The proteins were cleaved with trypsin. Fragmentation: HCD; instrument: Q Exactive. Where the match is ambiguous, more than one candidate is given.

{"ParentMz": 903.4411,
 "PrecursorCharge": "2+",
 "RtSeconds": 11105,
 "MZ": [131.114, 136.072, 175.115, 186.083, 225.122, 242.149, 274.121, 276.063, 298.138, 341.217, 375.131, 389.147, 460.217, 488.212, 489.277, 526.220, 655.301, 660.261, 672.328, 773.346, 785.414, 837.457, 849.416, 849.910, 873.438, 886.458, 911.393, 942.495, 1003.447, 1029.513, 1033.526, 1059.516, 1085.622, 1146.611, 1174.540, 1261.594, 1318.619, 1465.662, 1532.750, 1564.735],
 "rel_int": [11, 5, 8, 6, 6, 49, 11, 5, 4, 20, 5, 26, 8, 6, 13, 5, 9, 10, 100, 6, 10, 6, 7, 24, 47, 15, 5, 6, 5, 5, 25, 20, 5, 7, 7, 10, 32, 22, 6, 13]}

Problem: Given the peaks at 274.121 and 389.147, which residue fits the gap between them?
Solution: They sit 115.026 apart, and that matches aspartate (D) (residue mass 115.027).

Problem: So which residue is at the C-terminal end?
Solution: Lysine (K).

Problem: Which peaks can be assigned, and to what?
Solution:
- 274.121: b2
- 375.131: int(C[+57.0215]DV)
- 389.147: b3
- 460.217: a4
- 488.212: b4
- 526.220: int(PANNE)
- 655.301: y6-NH3
- 660.261: b6
- 672.328: y6
- 773.346: b7
- 785.414: y7
- 886.458: y8
- 1003.447: b9-H2O
- 1033.526: y9
- 1146.611: y10
- 1532.750: y14

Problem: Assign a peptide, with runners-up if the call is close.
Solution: LC[+57.0215]DVGDIFTIPANNEK
Estimated confidence: high

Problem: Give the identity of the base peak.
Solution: The ion at m/z 672.328 is y6, corresponding to the last 6 residues (PANNEK), charge 1+.